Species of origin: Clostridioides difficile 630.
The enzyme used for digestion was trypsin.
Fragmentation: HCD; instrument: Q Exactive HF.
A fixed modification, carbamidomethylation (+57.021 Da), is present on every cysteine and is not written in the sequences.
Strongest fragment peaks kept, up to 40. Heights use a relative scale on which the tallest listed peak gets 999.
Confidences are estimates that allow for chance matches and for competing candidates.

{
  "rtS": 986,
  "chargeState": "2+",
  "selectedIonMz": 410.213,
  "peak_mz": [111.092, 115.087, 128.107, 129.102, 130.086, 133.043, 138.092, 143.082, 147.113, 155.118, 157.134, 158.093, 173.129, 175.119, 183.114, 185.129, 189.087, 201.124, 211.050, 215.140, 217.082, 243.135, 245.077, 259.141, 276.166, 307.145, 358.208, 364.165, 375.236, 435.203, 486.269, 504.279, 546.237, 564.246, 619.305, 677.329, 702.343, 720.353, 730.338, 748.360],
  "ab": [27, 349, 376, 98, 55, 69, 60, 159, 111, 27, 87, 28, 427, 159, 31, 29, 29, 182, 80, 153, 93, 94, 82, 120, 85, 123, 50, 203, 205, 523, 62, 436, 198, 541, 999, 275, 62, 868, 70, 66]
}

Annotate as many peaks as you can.
y1 +R 175.119
y2 +T 276.166
y3 +V 375.236
y4 +E 504.279
y5 +D 619.305
y6 +T 720.353
b2 +VT 201.124
y1-NH3 158.093
y2-NH3 259.141
y3-NH3 358.208
y4-H2O 486.269
y6-H2O 702.343
b2-H2O 183.114
a2 173.129
int TD-CO 189.087
int TD 217.082
int DE 245.077

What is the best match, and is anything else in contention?
VTDEVTR (very high)
Probably co-isolated: AAIEAGCK [z=2] - b2 143.082, y1 147.113, y2 307.145, y3 364.165, y4 435.203, y5 564.246, y6 677.329